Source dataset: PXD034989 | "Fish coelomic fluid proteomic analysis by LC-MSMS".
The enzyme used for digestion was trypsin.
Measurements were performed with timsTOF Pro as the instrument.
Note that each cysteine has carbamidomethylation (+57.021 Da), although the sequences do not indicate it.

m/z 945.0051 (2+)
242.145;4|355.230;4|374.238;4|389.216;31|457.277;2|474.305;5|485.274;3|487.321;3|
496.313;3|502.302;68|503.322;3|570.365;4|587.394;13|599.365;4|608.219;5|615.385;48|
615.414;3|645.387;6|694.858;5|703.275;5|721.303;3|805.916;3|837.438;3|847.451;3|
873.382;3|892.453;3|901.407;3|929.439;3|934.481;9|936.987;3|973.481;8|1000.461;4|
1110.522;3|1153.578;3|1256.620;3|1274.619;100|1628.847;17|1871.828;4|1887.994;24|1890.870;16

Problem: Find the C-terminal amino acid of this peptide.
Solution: Lysine, K.

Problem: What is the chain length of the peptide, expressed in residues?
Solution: Peptide length = 17 residues.

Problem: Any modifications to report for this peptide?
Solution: Modifications to report: none.

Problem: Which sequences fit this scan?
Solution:
1) FIQLLPDQSSDSALVQK, firm

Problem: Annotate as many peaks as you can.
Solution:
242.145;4 [unassigned]|355.230;4 [int IQL]|374.238;4 [y3]|389.216;31 [b3]|457.277;2 [unassigned]|474.305;5 [a4]|485.274;3 [b4-NH3]|487.321;3 [y4]|
496.313;3 [unassigned]|502.302;68 [b4]|503.322;3 [unassigned]|570.365;4 [unassigned]|587.394;13 [a5]|599.365;4 [unassigned]|608.219;5 [unassigned]|615.385;48 [b5]|
615.414;3 [unassigned]|645.387;6 [y6]|694.858;5 [unassigned]|703.275;5 [unassigned]|721.303;3 [unassigned]|805.916;3 [y15-H2O++]|837.438;3 [unassigned]|847.451;3 [y8]|
873.382;3 [unassigned]|892.453;3 [unassigned]|901.407;3 [unassigned]|929.439;3 [unassigned]|934.481;9 [y9]|936.987;3 [unassigned]|973.481;8 [unassigned]|1000.461;4 [unassigned]|
1110.522;3 [unassigned]|1153.578;3 [unassigned]|1256.620;3 [y12-H2O]|1274.619;100 [y12]|1628.847;17 [y15]|1871.828;4 [unassigned]|1887.994;24 [unassigned]|1890.870;16 [unassigned]

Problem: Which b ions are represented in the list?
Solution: b3, b4 and b5.